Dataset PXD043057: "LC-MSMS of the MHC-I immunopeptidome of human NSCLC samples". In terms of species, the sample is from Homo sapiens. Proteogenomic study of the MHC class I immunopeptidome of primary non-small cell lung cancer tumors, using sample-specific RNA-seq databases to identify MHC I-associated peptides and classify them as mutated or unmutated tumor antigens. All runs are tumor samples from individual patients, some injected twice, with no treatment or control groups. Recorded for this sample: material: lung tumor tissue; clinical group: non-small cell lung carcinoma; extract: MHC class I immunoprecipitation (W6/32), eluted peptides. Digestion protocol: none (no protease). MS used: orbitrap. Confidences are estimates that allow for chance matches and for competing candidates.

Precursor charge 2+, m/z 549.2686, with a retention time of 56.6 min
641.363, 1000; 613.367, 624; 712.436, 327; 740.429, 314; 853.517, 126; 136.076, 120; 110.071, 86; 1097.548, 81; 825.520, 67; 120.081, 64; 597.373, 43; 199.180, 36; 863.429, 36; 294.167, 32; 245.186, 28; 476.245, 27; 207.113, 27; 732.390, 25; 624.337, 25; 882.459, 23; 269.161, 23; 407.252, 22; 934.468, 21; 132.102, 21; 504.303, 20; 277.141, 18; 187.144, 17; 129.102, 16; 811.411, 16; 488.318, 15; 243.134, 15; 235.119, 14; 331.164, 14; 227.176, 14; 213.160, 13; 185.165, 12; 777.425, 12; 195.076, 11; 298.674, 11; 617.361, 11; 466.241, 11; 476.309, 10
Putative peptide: YAMDELRSL
Reliability: 90%
Runners-up: n/a
Calculated monoisotopic mass: 1096.5223 Da; Intensity explained: 8%; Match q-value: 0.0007; Protein's organism: Homo sapiens; Observed mass: 1096.523 Da; Stretches of unproven order: L6-S8
Peak annotations:
132.102	y1
136.076	Y immonium
207.113	a2
488.318	y4
617.361	y5
732.390	y6
863.429	y7
934.468	y8
Probably co-isolated: HRLPHVLLL (2+), giving y2 245.186, b2 294.167, b3 407.252, b4 504.303, b5 641.363, b6 740.429, b7 853.517